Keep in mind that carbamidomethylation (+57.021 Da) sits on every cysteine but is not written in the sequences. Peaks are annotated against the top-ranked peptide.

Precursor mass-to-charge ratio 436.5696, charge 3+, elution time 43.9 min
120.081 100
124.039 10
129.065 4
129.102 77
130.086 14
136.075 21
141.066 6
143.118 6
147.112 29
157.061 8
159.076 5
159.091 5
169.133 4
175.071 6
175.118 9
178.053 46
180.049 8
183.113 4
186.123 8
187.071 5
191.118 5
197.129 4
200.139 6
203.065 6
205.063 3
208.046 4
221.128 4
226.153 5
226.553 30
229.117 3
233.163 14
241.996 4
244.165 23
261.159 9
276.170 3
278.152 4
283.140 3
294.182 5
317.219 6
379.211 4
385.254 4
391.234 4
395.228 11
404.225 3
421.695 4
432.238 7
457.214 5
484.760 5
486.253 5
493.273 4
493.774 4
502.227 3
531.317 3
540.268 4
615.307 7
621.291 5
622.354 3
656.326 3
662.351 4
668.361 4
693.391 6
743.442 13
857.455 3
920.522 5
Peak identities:
| m/z | ion |
|---|---|
| 120.081 | immonium F |
| 129.102 | y1-H2O |
| 130.086 | y1-NH3 |
| 147.112 | y1 |
| 175.071 | a2 |
| 203.065 | b2 |
| 276.170 | y2-H2O |
| 294.182 | y2 |
| 395.228 | y3 |
| 502.227 | b6 |
| 615.307 | b7 |
| 622.354 | y5 |
| 693.391 | y6 |
| 920.522 | y9 |
Putative peptide: SDGKGGIANLTFK (near certain, 99%)
Mods: none
Molecular formula: C57H94N16O19
Calculated mass: 1306.6881 Da
Mass error: -0.9 ppm
Bond coverage: 8 of 12
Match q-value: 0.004
Protein match: Uncharacterized protein (Ferpe_1343, H9UD27)
Position in protein: 286-298
Species: Fervidobacterium pennivorans
Neutral mass: 1306.687 Da
Termini: one end was not made by the enzyme
Stretches of unproven order: S1-D2, G3-K4, N9-L10

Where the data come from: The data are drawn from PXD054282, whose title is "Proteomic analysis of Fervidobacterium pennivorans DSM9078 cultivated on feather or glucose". Species of origin: Fervidobacterium pennivorans DSM 9078. Cleaved with trypsin. What were the spectra measured on? Orbitrap Exploris 480.